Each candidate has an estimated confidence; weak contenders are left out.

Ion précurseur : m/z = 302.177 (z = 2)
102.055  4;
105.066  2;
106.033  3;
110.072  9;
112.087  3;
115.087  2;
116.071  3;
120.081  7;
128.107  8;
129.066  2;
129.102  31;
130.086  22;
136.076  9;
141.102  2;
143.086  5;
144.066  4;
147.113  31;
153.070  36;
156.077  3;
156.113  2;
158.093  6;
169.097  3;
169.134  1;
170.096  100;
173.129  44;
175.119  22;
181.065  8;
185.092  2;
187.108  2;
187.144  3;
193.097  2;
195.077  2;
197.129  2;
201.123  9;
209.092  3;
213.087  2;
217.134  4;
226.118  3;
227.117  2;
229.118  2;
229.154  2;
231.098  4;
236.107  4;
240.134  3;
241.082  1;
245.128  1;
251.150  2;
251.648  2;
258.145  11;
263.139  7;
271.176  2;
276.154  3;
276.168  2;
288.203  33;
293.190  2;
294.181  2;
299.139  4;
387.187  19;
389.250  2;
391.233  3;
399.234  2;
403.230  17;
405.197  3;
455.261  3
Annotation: 147.113 [y1 +K] | 403.230 [y5] | 201.123 [b2 +LS] | 258.145 [b3 +G] | 129.102 [y1-H2O] | 130.086 [y1-NH3] | 271.176 [y3-H2O] | 240.134 [b3-H2O] | 173.129 [a2]
Proposed peptide: LSGGAAK, 60% / something unlisted, 40%
Precursor neutral mass: 602.339 Da

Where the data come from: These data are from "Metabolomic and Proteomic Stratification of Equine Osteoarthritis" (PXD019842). The sample was prepared from Equus caballus. Recorded for this sample: material: synovial fluid; extract: ProteoMiner depleted. The proteins underwent trypsin digestion. Mass spectrometer used: Q Exactive.